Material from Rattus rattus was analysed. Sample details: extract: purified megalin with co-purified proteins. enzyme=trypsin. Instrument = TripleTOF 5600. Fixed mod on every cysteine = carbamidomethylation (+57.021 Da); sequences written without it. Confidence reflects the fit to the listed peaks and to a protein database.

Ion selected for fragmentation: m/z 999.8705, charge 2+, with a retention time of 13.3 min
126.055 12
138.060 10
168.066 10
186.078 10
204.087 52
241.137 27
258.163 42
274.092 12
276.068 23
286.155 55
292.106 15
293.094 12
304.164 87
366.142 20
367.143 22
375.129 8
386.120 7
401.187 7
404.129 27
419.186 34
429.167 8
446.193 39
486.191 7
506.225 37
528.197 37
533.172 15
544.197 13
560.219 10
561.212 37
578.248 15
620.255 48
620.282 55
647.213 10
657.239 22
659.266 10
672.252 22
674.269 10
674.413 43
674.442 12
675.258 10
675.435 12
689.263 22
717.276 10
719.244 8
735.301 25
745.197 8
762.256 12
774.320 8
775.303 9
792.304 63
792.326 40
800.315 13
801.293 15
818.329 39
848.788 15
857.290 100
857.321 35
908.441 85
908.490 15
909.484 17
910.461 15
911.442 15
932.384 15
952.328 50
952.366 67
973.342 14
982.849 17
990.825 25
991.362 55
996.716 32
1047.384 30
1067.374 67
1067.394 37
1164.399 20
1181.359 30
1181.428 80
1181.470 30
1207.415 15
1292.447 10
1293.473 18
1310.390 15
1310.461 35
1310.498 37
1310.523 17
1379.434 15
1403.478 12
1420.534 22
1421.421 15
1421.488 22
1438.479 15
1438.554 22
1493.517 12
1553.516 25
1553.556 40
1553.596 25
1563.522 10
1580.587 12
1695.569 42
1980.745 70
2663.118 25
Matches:
- WVCDQENDCGDNSDER: secure
Theoretical neutral mass: 1997.7116 Da | Share of listed intensity explained: 46% | Backbone bonds with an ion: 13 of 15 | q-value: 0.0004 | Measured neutral mass: 1997.726 Da | Order taken from the database: W1-V2, E15-R16
Interpreted peaks:
  258.163 a2
  286.155 b2
  304.164 y2
  419.186 y3
  446.193 b3
  506.225 y4
  561.212 b4
  620.255 y5
  647.213 y11-NH3++
  672.252 b5-NH3
  689.263 b5
  717.276 y6-H2O
  735.301 y6
  792.304 y7
  800.315 b6-H2O
  801.293 b6-NH3
  818.329 b6
  848.788 y14-NH3++
  857.290 y14++
  952.328 y8
  991.362 parent-NH3++
  1047.384 b8
  1067.374 y9
  1164.399 y10-NH3
  1181.428 y10
  1207.415 b9
  1292.447 y11-H2O
  1310.461 y11
  1421.488 y12-NH3
  1493.517 b12
  1553.556 y13
  1563.522 b13-NH3
  1695.569 b14